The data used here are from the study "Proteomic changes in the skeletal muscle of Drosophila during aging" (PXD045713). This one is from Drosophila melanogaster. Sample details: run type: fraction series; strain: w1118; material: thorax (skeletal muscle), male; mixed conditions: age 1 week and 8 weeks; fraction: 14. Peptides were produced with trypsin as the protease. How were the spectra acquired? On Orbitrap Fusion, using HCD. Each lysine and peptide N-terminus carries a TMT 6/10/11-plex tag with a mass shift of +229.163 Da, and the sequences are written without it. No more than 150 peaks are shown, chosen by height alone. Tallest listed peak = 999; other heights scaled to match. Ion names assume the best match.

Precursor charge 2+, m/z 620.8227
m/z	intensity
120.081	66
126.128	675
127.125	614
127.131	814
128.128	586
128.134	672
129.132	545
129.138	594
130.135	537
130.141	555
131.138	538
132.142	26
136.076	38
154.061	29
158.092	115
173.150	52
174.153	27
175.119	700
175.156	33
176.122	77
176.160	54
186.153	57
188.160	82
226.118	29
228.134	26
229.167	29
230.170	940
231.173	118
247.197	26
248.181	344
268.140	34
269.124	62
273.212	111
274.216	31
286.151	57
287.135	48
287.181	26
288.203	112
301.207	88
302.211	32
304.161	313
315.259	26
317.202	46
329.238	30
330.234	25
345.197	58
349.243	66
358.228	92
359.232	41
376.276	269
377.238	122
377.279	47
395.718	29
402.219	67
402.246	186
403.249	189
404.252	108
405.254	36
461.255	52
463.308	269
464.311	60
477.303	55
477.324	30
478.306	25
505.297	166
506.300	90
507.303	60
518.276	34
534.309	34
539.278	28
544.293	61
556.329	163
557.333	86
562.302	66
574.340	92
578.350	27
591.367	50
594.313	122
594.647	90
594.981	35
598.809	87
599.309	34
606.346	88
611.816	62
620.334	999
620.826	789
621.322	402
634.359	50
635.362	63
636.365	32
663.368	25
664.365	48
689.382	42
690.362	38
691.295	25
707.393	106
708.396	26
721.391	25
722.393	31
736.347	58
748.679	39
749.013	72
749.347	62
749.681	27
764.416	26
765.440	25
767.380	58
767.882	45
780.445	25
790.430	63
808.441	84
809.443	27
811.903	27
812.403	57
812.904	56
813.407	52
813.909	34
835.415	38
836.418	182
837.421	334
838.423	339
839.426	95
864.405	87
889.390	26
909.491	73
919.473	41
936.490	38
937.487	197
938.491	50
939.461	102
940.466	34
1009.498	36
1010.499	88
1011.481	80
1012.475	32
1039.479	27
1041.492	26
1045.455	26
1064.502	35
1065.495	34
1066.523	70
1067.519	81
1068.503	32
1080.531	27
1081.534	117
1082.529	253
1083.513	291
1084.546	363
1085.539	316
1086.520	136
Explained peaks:
y1: 175.119
y2: 304.161
y6: 736.347
y7: 864.405
b1: 377.238
b2: 505.297
b3: 606.346
b4: 707.393
b5: 808.441
b6: 937.487
b7: 1066.523
y1-NH3: 158.092
y2-H2O: 286.151
y2-NH3: 287.135
b4-H2O: 689.382
b4-NH3: 690.362
b5-H2O: 790.430
b6-H2O: 919.473
a1: 349.243
a2: 477.303
a3: 578.350
a5: 780.445
a6: 909.491
p-H2O^2+: 611.816
p^2+: 620.826
Imm-F: 120.081
intact tag: 230.170
reporter: 126.128
reporter: 127.125
reporter: 127.131
reporter: 128.128
reporter: 128.134
reporter: 129.132
reporter: 129.138
reporter: 130.135
reporter: 130.141
reporter: 131.138
reporter isotope: 132.142
y1 isotope: 176.122
intact tag isotope: 231.173
a2 isotope: 478.306
b2 isotope: 506.300
b2 2nd isotope: 507.303
p^2+ isotope: 621.322
b4 isotope: 708.396
b5 isotope: 809.443
b6 isotope: 938.491
b7 isotope: 1067.519
Suggested sequence: FQTTTEER
Posterior probability: 99%
Modifications: only the fixed ones; Elemental formula: C50[13C]4H86N13[15N]O19; Cleavages seen: 7 of 7; Source protein: BcDNA.LD22910 (Usp1, Q8I077); Position in protein: 246-253; Protein's organism: Drosophila melanogaster; Observed mass: 1239.631 Da